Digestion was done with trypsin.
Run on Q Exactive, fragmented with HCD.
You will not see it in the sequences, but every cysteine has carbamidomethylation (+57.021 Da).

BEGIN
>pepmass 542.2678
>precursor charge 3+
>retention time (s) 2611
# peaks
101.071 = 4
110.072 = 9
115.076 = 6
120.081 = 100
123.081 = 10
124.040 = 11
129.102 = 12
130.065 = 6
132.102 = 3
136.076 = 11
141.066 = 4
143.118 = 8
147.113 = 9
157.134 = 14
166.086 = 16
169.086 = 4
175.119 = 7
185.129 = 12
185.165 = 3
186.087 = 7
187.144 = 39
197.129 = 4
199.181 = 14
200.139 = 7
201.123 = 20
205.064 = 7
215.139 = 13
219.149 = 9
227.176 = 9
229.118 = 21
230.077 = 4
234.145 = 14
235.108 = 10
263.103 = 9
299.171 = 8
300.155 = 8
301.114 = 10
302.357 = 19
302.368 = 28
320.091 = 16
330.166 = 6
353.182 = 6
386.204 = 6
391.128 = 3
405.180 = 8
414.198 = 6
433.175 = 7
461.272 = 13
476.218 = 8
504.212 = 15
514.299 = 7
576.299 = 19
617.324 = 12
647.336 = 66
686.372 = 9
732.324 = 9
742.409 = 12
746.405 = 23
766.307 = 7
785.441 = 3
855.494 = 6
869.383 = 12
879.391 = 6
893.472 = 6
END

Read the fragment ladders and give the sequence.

Precursor m/z 542.2678, charge 3+, neutral mass 1623.782 Da.

The y-ion series, read from the C-terminus, with a start of 19.018 (water plus a proton):
y1 147.113: +128.095 = K
y2 234.145: +87.032 = S
y4 461.272: +227.127 = a gap, perhaps A + R, or L/I + N, or Q + V
y5 576.299: +115.027 = D
y6 647.336: +71.037 = A
y7 746.405: +99.069 = V
y8 893.472: +147.067 = F
From the last y ion to the whole peptide (MH+): 731.32 = an open gap

b ladder from the N-terminus, baseline proton = 1.007:
b2 205.064: +204.057 = a gap, perhaps G + M(+15.99)
b3 320.091: +115.027 = D
b4 433.175: +113.084 = L/I
b5 504.212: +71.037 = A
b7 732.324: +228.112 = a gap, perhaps D + L/I, or E + V, or M + P
b8 879.391: +147.067 = F

Sequence with mass gaps: [204.057]DLA[228.112]FVAD[227.127]SK. Read L as L or I.

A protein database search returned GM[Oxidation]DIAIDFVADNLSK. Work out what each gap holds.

204.057 Da is GM[Oxidation], whose residues add up to 204.057.
228.112 Da is ID, whose residues add up to 228.111.
227.127 Da is NL, whose residues add up to 227.127.
Its calculated mass is 1623.781 Da, and the precursor gives 1623.782.

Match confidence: 0.99
Fragment annotation:
| m/z | ion |
|---|---|
| 120.081 | immonium F |
| 129.102 | y1-H2O |
| 141.066 | b2-CH4SO |
| 147.113 | y1 |
| 205.064 | b2 |
| 234.145 | y2 |
| 300.155 | int DIA |
| 301.114 | int ADN |
| 320.091 | b3 |
| 405.180 | a4 |
| 414.198 | int ADNL |
| 433.175 | b4 |
| 461.272 | y4 |
| 476.218 | a5 |
| 504.212 | b5 |
| 576.299 | y5 |
| 647.336 | y6 |
| 732.324 | b7 |
| 746.405 | y7 |
| 879.391 | b8 |
| 893.472 | y8 |